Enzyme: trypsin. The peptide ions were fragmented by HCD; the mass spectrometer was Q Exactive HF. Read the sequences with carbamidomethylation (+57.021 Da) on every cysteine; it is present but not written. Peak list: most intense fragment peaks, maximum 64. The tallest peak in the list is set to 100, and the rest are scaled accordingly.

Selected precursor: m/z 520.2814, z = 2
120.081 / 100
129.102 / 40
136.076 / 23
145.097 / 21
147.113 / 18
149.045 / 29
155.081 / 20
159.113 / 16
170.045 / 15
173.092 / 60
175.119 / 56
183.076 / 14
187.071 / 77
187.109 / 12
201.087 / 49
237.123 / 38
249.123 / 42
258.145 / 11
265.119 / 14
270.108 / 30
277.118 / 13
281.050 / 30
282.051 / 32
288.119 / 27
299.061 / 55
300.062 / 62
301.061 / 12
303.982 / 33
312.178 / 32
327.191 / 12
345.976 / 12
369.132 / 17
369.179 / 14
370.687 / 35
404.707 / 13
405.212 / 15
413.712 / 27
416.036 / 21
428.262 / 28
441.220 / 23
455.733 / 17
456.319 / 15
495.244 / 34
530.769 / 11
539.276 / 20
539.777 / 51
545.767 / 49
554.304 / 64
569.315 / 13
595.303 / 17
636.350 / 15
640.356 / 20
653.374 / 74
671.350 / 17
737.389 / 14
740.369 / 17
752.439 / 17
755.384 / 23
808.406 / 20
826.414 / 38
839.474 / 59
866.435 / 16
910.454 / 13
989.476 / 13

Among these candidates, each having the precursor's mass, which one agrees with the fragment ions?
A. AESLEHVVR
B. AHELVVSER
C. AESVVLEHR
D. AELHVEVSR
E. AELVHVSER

Answer: C, AESVVLEHR. Ion matches (b and y): 5 for A, 1 for B, 10 for C, 3 for D and 3 for E.

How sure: 99%
Peak labels: y1+ +R at 175.119, y2+ +H at 312.178, y3+ +E at 441.220, y4+ +L at 554.304, y5+ +V at 653.374, y5++ at 327.191, y6+ +V at 752.439, y7+ +S at 839.474, b2+ +AE at 201.087, b3+ +S at 288.119, y5-NH3+ at 636.350, b2-H2O+ at 183.076, b3-H2O+ at 270.108, b4-H2O+ at 369.179, a2+ at 173.092